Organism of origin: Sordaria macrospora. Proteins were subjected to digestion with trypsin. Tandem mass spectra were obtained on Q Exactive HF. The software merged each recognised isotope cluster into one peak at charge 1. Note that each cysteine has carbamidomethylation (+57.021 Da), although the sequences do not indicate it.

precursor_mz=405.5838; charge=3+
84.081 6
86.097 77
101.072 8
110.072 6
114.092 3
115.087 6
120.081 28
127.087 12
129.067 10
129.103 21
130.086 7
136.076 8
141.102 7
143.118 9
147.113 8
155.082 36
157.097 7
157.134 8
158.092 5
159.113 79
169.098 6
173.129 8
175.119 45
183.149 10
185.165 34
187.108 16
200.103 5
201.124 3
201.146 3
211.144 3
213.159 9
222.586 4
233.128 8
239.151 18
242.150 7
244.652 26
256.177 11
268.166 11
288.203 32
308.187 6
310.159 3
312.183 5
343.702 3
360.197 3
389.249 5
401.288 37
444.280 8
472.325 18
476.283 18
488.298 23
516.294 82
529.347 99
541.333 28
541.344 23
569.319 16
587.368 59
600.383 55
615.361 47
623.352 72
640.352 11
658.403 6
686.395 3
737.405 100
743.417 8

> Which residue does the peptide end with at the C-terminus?
R, arginine.

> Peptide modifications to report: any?
No modification to report.

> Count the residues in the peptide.
11 residues.

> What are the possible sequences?
1. VRPYVAGAILR (prob. 99%)

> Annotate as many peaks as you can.
86.097	immonium L/I
101.072	AG-CO internal
129.067	AG internal
136.076	immonium Y
158.092	y1-NH3
175.119	y1
200.103	AGA internal
201.146	y3^2
239.151	b2-NH3
242.150	GAI internal
256.177	b2
288.203	y2
308.187	b5^2
343.702	b6^2
401.288	y3
472.325	y4
488.298	a4
516.294	b4
529.347	y5
587.368	a5
600.383	y6
615.361	b5
658.403	a6
686.395	b6
743.417	b7

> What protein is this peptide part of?
phenylalanine--tRNA ligase (SMACR_05125, A0A8S8ZUV8), residues 108 to 118.

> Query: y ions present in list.
y1, y2, y3, y4, y5 and y6.

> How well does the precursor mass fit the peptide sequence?
m/z (calc) = 405.5838; error = 0.0 ppm.

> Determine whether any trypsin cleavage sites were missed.
Zero missed sites.